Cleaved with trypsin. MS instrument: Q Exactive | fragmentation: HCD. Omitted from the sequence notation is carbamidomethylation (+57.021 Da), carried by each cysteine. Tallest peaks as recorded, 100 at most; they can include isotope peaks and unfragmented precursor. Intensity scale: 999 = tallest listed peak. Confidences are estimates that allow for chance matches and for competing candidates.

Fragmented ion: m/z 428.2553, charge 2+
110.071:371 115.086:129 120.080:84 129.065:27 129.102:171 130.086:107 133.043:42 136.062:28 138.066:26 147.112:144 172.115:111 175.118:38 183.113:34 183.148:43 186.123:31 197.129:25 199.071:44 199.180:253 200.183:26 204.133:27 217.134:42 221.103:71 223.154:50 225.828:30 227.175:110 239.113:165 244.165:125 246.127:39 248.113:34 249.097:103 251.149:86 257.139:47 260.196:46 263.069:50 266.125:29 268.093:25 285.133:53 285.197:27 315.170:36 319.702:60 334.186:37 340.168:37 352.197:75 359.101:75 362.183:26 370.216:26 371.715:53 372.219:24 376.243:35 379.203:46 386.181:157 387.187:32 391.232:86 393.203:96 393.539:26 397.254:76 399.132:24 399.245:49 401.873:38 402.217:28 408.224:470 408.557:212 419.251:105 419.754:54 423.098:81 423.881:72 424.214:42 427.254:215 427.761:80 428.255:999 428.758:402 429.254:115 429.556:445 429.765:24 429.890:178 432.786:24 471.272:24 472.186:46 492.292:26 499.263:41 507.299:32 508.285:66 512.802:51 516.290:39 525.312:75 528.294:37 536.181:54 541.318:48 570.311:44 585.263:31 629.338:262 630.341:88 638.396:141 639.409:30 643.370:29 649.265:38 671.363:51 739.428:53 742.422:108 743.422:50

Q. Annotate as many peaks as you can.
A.
y1 +K 147.112
y2 +P 244.165
y3 +F 391.232
y4 +H 528.294
y5 +T 629.338
y5 2+ 315.170
y6 +L 742.422
y6 2+ 371.715
b2 +IL 227.175
y1-H2O 129.102
y1-NH3 130.086
a2 199.180
prec-H2O 2+ 419.251
prec 2+ 428.255
LTH-H2O internal 334.186
LTH internal 352.197
THF internal 386.181
LTHF internal 499.263
immonium H 110.071
immonium F 120.080
a2 13C 200.183
y6 2+ 13C 372.219
THF internal 13C 387.187
prec-H2O 2+ 13C 419.754
prec 2+ 13C 428.758
y5 13C 630.341
y6 13C 743.422

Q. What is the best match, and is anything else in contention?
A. ILTHFPK
Probability correct: 99%

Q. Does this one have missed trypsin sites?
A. Count: 0.

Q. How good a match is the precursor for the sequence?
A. By calculation the m/z is 428.2580, which means an error of -6.3 ppm.